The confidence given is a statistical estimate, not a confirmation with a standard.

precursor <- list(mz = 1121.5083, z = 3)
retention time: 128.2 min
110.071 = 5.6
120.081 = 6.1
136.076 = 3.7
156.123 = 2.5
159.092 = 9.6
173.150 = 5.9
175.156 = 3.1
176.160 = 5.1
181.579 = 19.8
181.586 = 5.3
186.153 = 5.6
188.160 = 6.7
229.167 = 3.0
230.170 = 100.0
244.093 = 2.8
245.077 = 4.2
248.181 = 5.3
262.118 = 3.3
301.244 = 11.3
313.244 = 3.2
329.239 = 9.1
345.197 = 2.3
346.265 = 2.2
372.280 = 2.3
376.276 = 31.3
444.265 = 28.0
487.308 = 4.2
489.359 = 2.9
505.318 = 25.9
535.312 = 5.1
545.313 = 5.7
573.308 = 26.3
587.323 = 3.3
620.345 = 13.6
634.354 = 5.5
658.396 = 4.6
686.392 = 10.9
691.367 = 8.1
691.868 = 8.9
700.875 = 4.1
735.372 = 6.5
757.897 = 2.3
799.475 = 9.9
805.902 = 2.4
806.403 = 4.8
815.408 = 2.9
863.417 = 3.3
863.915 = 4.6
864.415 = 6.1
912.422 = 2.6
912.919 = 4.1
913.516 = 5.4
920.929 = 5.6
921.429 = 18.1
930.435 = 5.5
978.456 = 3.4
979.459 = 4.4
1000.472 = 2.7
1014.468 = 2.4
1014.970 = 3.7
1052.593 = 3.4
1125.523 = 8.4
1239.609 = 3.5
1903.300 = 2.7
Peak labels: 120.081 imm(F), 159.092 imm(W), 230.170 tag ion, 244.093 int NE, 245.077 int DE, 262.118 int FN, 301.244 a(1), 329.239 b(1), 376.276 y(1), 444.265 b(2), 487.308 y(2)-H2O, 505.318 y(2), 535.312 b(7)²⁺, 545.313 a(3), 573.308 b(3), 620.345 y(3), 658.396 a(4), 686.392 b(4), 691.367 b(10)-H3PO4²⁺, 691.868 b(10)-H3PO4²⁺+i, 735.372 y(4), 799.475 b(5), 805.902 b(12)-H3PO4²⁺, 863.417 b(13)-H3PO4²⁺, 863.915 b(13)-H3PO4²⁺+i, 864.415 y(5), 913.516 b(6), 920.929 b(14)-H3PO4²⁺, 978.456 y(6), 1052.593 b(7)-NH3, 1125.523 y(7)
Best hit: (tmt)-VDEILNRQS(ph)DNDDDWIFNEDDEK(tmt)
Conf.: 99%
Close rivals: nothing close
PTMs: a TMT 6/10/11-plex tag on the N-terminus, phosphorylation on S9 and a TMT 6/10/11-plex tag on K23
Molecular formula: C134[13C]8H215N34[15N]2O56P
Mass error: +0.0 ppm
Cleavages seen: 14 of 22
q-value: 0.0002
Protein: Uncharacterized membrane protein (PF07_0086, Q8IBP1)
Residues: 148-170
Species: Plasmodium falciparum
Residues the ladder does not order: Q8-I16

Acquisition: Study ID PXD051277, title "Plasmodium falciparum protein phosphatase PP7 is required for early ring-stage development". The biological source of the sample is Plasmodium falciparum 3D7. Experimental condition: strain: 3D7 DiCre PP7-HA:loxP; material: schizonts (saponin-lysed parasite pellet); medium: RPMI 1640 with Albumax II in human erythrocytes; extract: SMOAC phosphopeptide enrichment, basic reversed-phase fractionation; tmt channels: vehicle (DMSO) vs rapamycin-induced PP7 disruption, 5 each; fraction: fraction 4. The protease here was trypsin. The peptide ions were fragmented by HCD; the mass spectrometer was Orbitrap Eclipse.